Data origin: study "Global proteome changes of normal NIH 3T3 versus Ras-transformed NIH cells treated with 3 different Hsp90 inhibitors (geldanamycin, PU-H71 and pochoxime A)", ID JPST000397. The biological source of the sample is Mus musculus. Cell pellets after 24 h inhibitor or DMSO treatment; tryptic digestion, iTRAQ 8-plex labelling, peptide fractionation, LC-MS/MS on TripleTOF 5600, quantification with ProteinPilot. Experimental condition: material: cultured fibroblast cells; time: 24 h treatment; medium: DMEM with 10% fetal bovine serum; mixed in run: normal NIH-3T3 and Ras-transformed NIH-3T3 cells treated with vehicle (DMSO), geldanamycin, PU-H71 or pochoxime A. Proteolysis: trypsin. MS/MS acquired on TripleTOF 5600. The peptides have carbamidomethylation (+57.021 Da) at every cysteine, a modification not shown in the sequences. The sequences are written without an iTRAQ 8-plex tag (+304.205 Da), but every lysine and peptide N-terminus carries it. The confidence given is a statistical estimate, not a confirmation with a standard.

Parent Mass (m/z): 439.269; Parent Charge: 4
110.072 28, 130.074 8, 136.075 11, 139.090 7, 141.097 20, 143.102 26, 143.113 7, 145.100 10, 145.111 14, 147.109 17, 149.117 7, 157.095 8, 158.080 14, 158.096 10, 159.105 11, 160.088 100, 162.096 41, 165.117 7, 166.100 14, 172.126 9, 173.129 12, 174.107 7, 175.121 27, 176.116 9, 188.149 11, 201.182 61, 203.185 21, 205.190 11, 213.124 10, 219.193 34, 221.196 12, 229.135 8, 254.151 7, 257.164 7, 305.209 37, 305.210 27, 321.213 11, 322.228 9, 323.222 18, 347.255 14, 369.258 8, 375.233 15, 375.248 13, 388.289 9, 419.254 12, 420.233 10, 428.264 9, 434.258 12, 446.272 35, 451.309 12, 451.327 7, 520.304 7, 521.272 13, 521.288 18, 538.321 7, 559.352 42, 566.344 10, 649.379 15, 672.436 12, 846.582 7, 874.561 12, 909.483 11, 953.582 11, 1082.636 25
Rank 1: TDKELIATVR
Estimated confidence: 99%
Mods: only the fixed ones
Elemental formula: C63[13C]14H136N20[15N]2O23
Share of listed intensity explained: 22%
Bonds covered: 7 of 9
Organism: Mus musculus
Observed mass: 1753.047 Da
Peak assignments:
| m/z | ion |
|---|---|
| 559.352 | y5 |
| 446.272 | y4 |
| 175.121 | y1 |
| 305.210 | whole tag |
| 1082.636 | b4 |
| 521.288 | b2 |
| 375.233 | y3 |
| 672.436 | y6 |
| 953.582 | b3 |
| 428.264 | y4-H2O |
| 257.164 | y2-NH3 |